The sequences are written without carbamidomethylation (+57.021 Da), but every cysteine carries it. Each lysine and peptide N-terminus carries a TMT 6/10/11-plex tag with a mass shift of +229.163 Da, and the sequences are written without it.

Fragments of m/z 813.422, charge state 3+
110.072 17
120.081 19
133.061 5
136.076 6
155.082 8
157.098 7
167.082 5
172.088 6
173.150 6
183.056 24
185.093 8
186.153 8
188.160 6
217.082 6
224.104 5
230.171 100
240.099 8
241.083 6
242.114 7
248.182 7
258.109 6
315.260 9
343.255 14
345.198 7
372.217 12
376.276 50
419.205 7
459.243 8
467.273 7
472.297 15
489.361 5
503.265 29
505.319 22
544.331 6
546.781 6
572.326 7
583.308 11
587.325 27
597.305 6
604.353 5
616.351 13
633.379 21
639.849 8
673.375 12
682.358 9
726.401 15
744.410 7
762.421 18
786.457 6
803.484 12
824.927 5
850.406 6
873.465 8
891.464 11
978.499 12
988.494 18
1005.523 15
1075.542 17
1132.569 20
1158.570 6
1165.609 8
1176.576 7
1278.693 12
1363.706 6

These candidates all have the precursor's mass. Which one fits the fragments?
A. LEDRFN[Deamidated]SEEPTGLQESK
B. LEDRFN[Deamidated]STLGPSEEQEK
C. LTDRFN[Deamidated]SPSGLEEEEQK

B = LEDRFN[Deamidated]STLGPSEEQEK. b and y ions matched: 9 for A, 18 for B and 5 for C.

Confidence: high
What each peak is:
376.276: y1
505.319: y2
633.379: y3
762.421: y4
891.464: y5
978.499: y6
1075.542: y7
1132.569: y8
343.255: b1
472.297: b2
587.325: b3
372.217: b4^2
1005.523: b6
503.265: b6^2
546.781: b7^2
597.305: b8^2
1363.706: b10
682.358: b10^2
616.351: y3-NH3
744.410: y4-H2O
726.401: b4-NH3
873.465: b5-NH3
988.494: b6-NH3
1176.576: b8-NH3
315.260: a1
155.082: internal GP
157.098: internal PS-CO
167.082: internal PS-H2O
185.093: internal PS
217.082: internal SE
224.104: internal GPS-H2O
240.099: internal EQ-H2O
242.114: internal GPS
258.109: internal EQ
419.205: internal DRF
120.081: immonium F
230.171: tag ion